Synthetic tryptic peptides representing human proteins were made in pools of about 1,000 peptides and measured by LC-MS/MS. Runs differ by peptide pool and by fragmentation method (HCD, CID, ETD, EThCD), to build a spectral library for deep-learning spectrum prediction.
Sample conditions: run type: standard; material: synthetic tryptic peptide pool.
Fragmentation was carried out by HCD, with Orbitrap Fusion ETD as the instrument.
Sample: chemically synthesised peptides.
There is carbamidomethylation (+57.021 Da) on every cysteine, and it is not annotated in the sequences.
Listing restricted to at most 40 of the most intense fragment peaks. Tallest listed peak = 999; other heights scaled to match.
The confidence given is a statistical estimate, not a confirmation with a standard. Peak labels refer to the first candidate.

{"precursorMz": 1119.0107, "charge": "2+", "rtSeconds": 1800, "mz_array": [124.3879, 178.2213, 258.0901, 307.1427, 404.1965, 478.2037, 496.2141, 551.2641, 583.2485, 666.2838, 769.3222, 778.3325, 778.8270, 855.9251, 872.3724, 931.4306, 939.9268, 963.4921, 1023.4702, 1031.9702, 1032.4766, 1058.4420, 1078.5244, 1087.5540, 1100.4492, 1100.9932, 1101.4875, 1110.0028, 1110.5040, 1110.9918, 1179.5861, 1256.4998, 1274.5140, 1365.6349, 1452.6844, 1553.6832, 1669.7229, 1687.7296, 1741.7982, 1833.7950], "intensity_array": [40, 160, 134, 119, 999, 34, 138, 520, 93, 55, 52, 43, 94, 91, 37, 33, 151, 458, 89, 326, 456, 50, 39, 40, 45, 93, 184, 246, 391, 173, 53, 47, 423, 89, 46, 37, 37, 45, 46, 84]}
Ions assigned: [(307.1427, "y2"), (404.1965, "y3"), (551.2641, "y4"), (963.4921, "y8"), (1078.5244, "y9"), (1179.5861, "y10"), (1365.6349, "y12"), (1452.6844, "y13"), (1741.7982, "y16"), (939.9268, "y17 2+"), (1031.9702, "y19 2+"), (496.2141, "b5"), (583.2485, "b6"), (872.3724, "b9"), (1058.4420, "b11"), (1274.5140, "b13"), (1833.7950, "b18"), (931.4306, "y17-NH3 2+"), (1023.4702, "y19-NH3 2+"), (478.2037, "b5-H2O"), (666.2838, "b7-H2O"), (1256.4998, "b13-H2O"), (778.3325, "b16-H2O 2+"), (1110.0028, "precursor-H2O 2+"), (1110.5040, "precursor-NH3 2+"), (258.0901, "internal PC"), (1032.4766, "y19 2+ isotope"), (1110.9918, "precursor-NH3 2+ isotope")]
Sequence: SSPSHSTTSGETDPTTIFPCK
P(correct): 0.99
Modified residues: only the fixed ones
Monoisotopic mass: 2235.9954 Da
Precursor mass error: +5.1 ppm
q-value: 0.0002
Observed mass: 2236.007 Da
Order taken from the database: P3-S4, G10-E11, P14-I17, C20-K21